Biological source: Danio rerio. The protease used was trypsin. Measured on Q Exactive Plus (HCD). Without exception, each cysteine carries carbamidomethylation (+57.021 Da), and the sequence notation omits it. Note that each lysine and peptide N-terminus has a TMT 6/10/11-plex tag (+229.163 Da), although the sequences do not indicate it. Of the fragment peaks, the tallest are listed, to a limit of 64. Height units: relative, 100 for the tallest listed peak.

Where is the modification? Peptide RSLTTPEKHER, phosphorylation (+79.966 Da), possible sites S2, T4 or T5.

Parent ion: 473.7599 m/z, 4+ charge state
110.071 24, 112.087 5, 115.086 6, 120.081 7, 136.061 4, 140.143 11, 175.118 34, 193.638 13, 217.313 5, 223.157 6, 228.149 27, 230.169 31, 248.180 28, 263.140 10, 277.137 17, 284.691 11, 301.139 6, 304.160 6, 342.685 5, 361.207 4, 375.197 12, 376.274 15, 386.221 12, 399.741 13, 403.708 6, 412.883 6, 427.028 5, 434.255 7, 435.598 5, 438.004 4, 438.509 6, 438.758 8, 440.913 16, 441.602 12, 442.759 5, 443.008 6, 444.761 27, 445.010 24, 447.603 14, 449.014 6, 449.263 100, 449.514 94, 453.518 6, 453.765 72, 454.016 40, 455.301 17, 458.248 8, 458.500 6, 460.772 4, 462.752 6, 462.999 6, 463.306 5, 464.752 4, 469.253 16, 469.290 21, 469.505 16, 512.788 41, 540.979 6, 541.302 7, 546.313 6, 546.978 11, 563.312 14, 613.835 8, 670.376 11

The modification is on S2: RS(ph)LTTPEKHER. Checked against b2²⁺ at 277.137, y8²⁺ at 613.835 and y9²⁺ at 670.376: S2 fits, no fit for T4. Fits S2, not T5: b2²⁺ at 277.137, y7²⁺ at 563.312 and y9²⁺ at 670.376.

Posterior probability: 99%
Peak annotations: 449.263 is prec-H3PO4⁴⁺, 449.514 is prec-H3PO4⁴⁺ 13C, 512.788 is y6²⁺, 175.118 is y1, 230.169 is intact tag, 228.149 is b2-H3PO4²⁺, 110.071 is imm H, 277.137 is b2²⁺, 469.505 is prec-NH3⁴⁺, 469.253 is prec-H2O⁴⁺, 563.312 is y7²⁺, 193.638 is b1²⁺, 399.741 is y4²⁺, 375.197 is b4-H2O²⁺, 284.691 is b3-H3PO4²⁺, 670.376 is y9²⁺, 613.835 is y8²⁺, 304.160 is y2, 112.087 is imm R-NH3